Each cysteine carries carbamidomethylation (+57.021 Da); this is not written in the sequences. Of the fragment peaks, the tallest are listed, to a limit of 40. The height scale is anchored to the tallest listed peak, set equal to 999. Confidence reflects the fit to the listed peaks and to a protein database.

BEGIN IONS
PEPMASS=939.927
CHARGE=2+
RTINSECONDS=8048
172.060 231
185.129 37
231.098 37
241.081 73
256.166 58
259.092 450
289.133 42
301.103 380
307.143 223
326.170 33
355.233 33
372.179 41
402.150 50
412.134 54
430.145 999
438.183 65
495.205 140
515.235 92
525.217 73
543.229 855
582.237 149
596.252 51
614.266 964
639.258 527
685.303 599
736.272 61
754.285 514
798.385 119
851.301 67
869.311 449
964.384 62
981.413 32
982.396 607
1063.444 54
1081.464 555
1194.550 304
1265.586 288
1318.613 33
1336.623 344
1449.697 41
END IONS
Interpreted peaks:
* 307.14 = y2+
* 438.18 = y3+
* 495.21 = y4+
* 582.24 = y5+
* 639.26 = y6+
* 289.13 = y2-H2O+
* 736.27 = y7-NH3+
* 851.30 = y8-NH3+
* 525.22 = y10-NH3++
First choice: VDDELGALVVDNGSGMCK, 90%
Matched intensity: 14% | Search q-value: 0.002 | Source protein: Similar to cytoplasmic beta-actin (Predicted) (Actbl2, A6I5M8) | Order not fixed by the main ion series: V1-N12, C17-K18

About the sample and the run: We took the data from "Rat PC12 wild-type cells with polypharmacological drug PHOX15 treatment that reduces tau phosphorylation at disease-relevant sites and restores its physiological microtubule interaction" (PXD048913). This one is from Rattus norvegicus. Digest: trypsin. The instrument in this experiment was Q Exactive.